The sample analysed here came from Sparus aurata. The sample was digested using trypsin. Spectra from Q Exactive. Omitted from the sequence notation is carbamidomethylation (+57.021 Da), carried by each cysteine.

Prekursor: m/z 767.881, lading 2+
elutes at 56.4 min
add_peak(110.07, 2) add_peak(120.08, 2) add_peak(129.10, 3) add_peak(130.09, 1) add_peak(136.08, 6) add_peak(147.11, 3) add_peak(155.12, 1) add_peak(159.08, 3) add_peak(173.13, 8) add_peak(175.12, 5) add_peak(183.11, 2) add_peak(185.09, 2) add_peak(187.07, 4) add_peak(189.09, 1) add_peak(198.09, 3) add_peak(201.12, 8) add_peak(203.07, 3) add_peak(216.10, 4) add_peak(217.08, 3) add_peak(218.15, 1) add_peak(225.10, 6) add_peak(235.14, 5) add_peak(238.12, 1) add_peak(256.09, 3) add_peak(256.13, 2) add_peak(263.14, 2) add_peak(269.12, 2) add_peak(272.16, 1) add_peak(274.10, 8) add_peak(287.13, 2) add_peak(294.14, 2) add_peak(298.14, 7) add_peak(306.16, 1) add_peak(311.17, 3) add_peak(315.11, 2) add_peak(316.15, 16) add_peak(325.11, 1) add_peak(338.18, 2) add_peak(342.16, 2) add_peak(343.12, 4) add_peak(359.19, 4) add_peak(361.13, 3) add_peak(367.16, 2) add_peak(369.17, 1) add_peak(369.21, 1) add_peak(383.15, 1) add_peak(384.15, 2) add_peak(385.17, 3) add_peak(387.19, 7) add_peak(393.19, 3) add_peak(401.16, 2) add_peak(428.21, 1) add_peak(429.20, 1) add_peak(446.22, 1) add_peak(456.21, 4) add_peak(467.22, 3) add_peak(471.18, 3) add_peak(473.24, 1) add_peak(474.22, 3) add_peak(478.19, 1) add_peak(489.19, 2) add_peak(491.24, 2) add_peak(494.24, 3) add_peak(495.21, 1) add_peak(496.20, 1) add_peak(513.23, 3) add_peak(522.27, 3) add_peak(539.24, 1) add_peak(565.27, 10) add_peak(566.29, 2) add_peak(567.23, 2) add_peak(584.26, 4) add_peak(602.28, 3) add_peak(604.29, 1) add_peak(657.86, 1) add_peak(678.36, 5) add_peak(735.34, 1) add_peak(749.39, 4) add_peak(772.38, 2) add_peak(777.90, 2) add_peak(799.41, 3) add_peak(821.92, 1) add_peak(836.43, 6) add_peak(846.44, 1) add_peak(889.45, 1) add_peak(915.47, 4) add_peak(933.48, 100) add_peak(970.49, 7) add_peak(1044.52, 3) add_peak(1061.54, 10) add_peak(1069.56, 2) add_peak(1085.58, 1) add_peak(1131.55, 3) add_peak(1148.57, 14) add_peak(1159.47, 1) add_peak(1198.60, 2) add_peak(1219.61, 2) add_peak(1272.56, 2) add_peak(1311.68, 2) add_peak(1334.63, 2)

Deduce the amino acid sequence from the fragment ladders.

The precursor appears at m/z 767.881 with charge 2+; its neutral mass is 1533.747 Da.

y series, C-terminal end first, starting from the mass of water plus a proton (19.018):
y1 175.12: +156.10 = R
y2 306.16: +131.04 = M
y3 393.19: +87.03 = S
y4 494.24: +101.05 = T
y5 565.27: +71.03 = A
y6 678.36: +113.09 = L/I
y7 749.39: +71.03 = A
y8 836.43: +87.04 = S
y9 933.48: +97.05 = P
y10 1061.54: +128.06 = Q
y11 1148.57: +87.03 = S
y12 1219.61: +71.04 = A
y13 1334.63: +115.02 = D
From the end of the y ladder to the whole peptide (MH+): 200.12 = a gap that could be L/I + S, or T + V

The b ladder begins at 1.007 (a proton) and is read from the N-terminus:
b2 201.12: +200.11 = a gap that could be L/I + S, or T + V
b3 316.15: +115.03 = D
b4 387.19: +71.04 = A
b5 474.22: +87.03 = S
b6 602.28: +128.06 = Q

Putting the steps together: <gap 200.11>DASQPSALATSMR. This is not a full sequence. Read L as L or I.

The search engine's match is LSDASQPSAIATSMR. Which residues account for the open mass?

- LS: calculated 200.116, observed 200.11
Calculated mass 1533.746 Da; observed 1533.747 Da.

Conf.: 0.99
Fragment matches: 159.08 [AS internal], 173.13 [a2], 175.12 [y1], 183.11 [b2-H2O], 185.09 [PS internal], 187.07 [DA internal], 189.09 [TS internal], 198.09 [SQ-H2O internal], 201.12 [b2], 203.07 [SD internal], 216.10 [SQ internal], 238.12 [PSA-H2O internal], 256.09 [SDA-H2O internal], 256.13 [PSA internal], 269.12 [ASQ-H2O internal], 272.16 [SAI internal], 274.10 [SDA internal], 287.13 [ASQ internal], 298.14 [b3-H2O], 306.16 [y2], 316.15 [b3], 359.19 [a4], 361.13 [SDAS internal], 369.17 [b4-H2O], 369.21 [PSAI internal], 387.19 [b4], 393.19 [y3], 446.22 [a5], 456.21 [b5-H2O], 474.22 [b5], 494.24 [y4], 522.27 [y10-H2O^2+], 565.27 [y5], 584.26 [b6-H2O], 602.28 [b6], 678.36 [y6], 749.39 [y7], 836.43 [y8], 915.47 [y9-H2O], 933.48 [y9], 1044.52 [y10-NH3], 1061.54 [y10], 1131.55 [y11-NH3], 1148.57 [y11], 1219.61 [y12], 1334.63 [y13]